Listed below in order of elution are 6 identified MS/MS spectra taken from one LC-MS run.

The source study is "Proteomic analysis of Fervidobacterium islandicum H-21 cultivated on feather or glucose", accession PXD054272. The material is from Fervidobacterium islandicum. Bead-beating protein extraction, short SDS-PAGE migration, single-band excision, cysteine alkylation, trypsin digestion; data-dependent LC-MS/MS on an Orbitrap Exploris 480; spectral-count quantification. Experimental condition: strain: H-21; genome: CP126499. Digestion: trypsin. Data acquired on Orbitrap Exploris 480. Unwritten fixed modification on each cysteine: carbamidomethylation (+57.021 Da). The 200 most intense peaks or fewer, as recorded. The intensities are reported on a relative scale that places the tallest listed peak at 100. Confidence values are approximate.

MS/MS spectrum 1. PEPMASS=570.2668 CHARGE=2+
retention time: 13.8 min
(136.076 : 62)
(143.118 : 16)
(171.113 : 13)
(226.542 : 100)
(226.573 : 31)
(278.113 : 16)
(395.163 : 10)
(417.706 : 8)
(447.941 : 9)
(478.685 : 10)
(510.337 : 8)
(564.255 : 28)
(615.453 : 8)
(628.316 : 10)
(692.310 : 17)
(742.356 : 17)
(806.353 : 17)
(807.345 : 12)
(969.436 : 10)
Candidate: VAYNQGNM[+15.9949]AR (probable, 90%)
Modifications: oxidation on M8
Bond coverage: 4 of 9
Protein's organism: Fervidobacterium islandicum
Peak identities:
564.255  y(5)
692.310  y(6)
806.353  y(7)
969.436  y(8)
171.113  b(2)
628.316  y(6)-CH4SO
742.356  y(7)-CH4SO
395.163  y(7)-NH3(2+)
143.118  a(2)
278.113  internal-YN
136.076  immonium Y

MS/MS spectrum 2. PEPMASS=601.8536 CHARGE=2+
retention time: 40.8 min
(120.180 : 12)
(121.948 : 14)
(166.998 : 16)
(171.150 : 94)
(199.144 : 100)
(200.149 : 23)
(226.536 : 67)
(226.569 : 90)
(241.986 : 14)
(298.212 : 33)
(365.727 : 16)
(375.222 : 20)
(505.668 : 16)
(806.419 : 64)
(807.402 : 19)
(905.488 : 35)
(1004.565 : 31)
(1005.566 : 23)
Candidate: VVVVGTVSSVEK (probable, 90%)
Modifications: none
Bond coverage: 4 of 11
Protein's organism: Fervidobacterium islandicum
Peak identities:
375.222  y(3)
806.419  y(8)
905.488  y(9)
1004.565  y(10)
199.144  b(2)
298.212  b(3)
171.150  a(2)
200.149  b(2) iso1
1005.566  y(10) iso1

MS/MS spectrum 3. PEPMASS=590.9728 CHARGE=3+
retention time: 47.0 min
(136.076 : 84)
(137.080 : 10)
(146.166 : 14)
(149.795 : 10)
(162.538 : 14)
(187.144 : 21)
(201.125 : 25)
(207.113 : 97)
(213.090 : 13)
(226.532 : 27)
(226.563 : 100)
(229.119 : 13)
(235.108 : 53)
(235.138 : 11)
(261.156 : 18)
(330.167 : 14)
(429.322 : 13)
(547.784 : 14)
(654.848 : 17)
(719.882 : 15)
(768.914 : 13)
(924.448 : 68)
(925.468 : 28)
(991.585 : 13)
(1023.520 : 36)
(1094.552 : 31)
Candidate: AYVETIAVGATRYDNK (probable, 90%)
Modifications: none
Bond coverage: 6 of 15
Protein's organism: Fervidobacterium islandicum
Peak identities:
261.156  y(2)
924.448  y(8)
1023.520  y(9)
1094.552  y(10)
547.784  y(10)(2+)
654.848  y(12)(2+)
768.914  y(14)(2+)
235.108  b(2)
207.113  a(2)
201.125  internal-VE-CO
229.119  internal-VE
330.167  internal-VET
136.076  immonium Y
137.080  immonium Y iso1

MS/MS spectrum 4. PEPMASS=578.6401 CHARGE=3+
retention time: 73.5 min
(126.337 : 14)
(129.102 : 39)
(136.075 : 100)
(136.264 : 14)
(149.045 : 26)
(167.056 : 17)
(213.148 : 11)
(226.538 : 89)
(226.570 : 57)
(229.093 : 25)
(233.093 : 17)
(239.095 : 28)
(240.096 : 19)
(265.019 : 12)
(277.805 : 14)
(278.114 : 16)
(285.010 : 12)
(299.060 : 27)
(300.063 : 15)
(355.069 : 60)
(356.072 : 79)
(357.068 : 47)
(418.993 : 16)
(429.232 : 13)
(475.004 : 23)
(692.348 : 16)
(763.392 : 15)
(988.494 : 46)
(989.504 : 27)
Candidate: YNNIKLPQAWDIMK (probable, 90%)
Modifications: none
Bond coverage: 4 of 13
Protein's organism: Fervidobacterium islandicum
Peak identities:
692.348  y(5)
763.392  y(6)
988.494  y(8)
278.114  b(2)
129.102  y(1)-H2O
136.075  immonium Y
989.504  y(8) iso1

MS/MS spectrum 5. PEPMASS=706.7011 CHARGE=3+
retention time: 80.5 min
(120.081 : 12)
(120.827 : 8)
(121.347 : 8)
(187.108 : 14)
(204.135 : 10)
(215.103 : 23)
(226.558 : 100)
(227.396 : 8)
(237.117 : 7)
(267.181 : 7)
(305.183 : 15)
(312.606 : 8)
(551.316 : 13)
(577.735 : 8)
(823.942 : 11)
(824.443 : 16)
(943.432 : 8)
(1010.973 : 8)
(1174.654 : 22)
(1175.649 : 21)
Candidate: VDTGVSFTHPDLQGIFVTGK (probable, 90%)
Modifications: none
Bond coverage: 6 of 19
Protein's organism: Fervidobacterium islandicum
Peak identities:
204.135  y(2)
305.183  y(3)
551.316  y(5)
1174.654  y(11)
823.942  y(15)(2+)
215.103  b(2)
187.108  a(2)
120.081  immonium F
824.443  y(15)(2+) iso1
1175.649  y(11) iso1

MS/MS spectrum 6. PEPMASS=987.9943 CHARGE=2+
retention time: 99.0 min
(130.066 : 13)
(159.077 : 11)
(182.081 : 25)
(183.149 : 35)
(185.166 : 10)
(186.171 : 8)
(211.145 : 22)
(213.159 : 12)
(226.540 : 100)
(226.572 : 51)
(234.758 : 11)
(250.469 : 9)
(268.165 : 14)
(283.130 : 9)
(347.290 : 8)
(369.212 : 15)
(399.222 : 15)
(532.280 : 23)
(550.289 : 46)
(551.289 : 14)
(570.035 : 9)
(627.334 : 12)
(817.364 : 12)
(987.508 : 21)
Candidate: LVADIDLQGANWEPIGTY (probable, 90%)
Modifications: none
Bond coverage: 6 of 17
Protein's organism: Fervidobacterium islandicum
Peak identities:
182.081  y(1)
283.130  y(2)
550.289  y(5)
213.159  b(2)
399.222  b(4)
627.334  b(6)
532.280  y(5)-H2O
185.166  a(2)
268.165  internal-PIG
369.212  internal-PIGT
551.289  y(5) iso1